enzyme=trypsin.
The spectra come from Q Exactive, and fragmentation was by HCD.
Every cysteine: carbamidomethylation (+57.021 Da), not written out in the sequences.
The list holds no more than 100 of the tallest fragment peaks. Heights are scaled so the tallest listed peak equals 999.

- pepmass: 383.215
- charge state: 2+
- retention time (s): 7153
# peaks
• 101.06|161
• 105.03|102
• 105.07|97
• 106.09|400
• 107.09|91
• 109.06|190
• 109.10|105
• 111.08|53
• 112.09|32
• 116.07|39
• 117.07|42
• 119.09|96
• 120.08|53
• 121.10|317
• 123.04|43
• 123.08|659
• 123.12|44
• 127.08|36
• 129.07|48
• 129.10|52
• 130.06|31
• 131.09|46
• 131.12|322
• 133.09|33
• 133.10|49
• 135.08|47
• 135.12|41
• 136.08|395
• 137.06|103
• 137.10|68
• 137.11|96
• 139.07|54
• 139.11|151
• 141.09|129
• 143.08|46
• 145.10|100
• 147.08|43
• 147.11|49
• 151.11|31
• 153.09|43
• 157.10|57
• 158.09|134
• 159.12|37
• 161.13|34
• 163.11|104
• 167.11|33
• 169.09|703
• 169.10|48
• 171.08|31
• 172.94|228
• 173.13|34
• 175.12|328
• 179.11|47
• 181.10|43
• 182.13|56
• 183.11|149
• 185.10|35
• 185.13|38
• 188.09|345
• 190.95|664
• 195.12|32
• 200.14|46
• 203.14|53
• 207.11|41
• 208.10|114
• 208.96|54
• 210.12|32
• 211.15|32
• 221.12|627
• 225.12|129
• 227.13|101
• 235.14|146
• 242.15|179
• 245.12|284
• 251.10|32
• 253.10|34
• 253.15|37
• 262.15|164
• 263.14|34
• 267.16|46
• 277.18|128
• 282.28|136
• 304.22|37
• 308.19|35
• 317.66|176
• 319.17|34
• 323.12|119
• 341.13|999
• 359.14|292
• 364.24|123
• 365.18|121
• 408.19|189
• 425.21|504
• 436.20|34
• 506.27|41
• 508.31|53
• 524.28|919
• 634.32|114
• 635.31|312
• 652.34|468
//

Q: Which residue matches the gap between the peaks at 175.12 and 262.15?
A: The difference is 87.03, which corresponds to serine (S), residue mass 87.03.

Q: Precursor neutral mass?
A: 764.415 Da = 2 × (m/z − 1.00728).

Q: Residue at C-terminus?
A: The residue is arginine (R).

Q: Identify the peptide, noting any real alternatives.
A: LGYLGSR, probability 90%

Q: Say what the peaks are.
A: 112.09 = imm. R-NH3, 136.08 = imm. Y, 158.09 = y1-NH3, 175.12 = y1, 245.12 = y2-NH3, 262.15 = y2, 317.66 = y6-H2O++, 319.17 = y3, 634.32 = y6-H2O, 635.31 = y6-NH3, 652.34 = y6

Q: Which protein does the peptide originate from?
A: Superoxide dismutase [Mn], mitochondrial (SOD2, P04179, Homo sapiens), residues 17 to 23.

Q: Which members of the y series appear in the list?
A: y1, y2, y3 and y6.

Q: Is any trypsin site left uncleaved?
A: None.

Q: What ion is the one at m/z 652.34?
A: Assignment for m/z 652.34: y6, i.e. the last 6 residues (GYLGSR), charge 1+.